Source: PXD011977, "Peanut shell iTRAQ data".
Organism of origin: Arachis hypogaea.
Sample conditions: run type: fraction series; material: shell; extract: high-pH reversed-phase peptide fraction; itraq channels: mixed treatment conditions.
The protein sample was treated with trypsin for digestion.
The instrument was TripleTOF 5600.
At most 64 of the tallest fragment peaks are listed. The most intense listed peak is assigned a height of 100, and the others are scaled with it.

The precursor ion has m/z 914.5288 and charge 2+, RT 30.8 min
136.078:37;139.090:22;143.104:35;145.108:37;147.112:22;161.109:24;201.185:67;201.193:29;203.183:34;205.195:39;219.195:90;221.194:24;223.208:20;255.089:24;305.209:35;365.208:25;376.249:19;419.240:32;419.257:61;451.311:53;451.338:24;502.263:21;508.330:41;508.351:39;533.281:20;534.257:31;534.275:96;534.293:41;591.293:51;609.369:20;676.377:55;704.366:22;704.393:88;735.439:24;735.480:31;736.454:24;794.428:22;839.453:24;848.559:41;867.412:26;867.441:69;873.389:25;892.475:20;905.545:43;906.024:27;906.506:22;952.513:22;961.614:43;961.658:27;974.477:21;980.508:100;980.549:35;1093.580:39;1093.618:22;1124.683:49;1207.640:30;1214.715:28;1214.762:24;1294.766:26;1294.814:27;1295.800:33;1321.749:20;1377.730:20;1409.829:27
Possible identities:
1) [+304.2054]-NDGIYIINLGK[+304.2054] (confidence 99%)
PTMs: an iTRAQ 8-plex tag on the N-terminus and an iTRAQ 8-plex tag on K11; Elemental formula: C69[13C]14H138N20[15N]2O23; Calculated monoisotopic mass: 1827.0716 Da; Precursor error: -15.6 ppm; Intensity explained: 37%; Backbone bonds with an ion: 10 of 10; Residues the ladder does not order: none
Fragment ions:
- b2, 534.28
- b4, 704.39
- b5, 867.44
- b1, 419.26
- y1, 451.31
- b3, 591.29
- y7, 1124.68
- prec-H2O^2+, 905.55
- y2, 508.33
- y5, 848.56
- Imm-Y, 136.08
- b6, 980.55
- y4, 735.48
- b8, 1207.64
- y10, 1409.83
- y9, 1294.81
- prec-NH3^2+, 906.02
- a5, 839.45
- b7, 1093.62